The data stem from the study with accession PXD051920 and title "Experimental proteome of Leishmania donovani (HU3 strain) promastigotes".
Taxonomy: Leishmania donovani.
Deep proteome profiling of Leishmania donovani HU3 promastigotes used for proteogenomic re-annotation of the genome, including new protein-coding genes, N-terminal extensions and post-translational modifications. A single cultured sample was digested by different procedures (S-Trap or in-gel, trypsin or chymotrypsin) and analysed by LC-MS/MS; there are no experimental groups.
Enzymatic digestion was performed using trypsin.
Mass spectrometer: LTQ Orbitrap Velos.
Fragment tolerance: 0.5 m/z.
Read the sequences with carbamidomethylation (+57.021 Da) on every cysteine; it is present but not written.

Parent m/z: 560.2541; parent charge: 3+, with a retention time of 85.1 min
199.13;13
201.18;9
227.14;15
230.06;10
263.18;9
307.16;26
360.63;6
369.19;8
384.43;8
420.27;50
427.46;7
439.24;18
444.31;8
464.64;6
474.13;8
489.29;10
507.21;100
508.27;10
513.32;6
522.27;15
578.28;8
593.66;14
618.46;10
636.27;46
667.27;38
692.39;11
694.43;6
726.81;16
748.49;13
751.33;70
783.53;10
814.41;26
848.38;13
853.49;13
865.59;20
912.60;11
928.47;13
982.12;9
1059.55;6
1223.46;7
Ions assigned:
y4 507.21
y6 751.33
y3 420.27
y5 636.27
b6 667.27
b7 814.41
y2 307.16
b4 439.24
b9(2+) 522.27
b8 928.47
y7-NH3 848.38
y4 13C 508.27
y4-H2O 489.29
y10-NH3 1223.46
b8(2+) 464.64
b9-H2O(2+) 513.32
ID: ATHEIDFNDESICK (99%)
Modifications: only the fixed ones
Molecular formula: C70H107N19O27S
Error: +6.0 ppm
Bonds covered: 8 of 13
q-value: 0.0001
Order taken from the database: A1-E4, I5-D6, C13-K14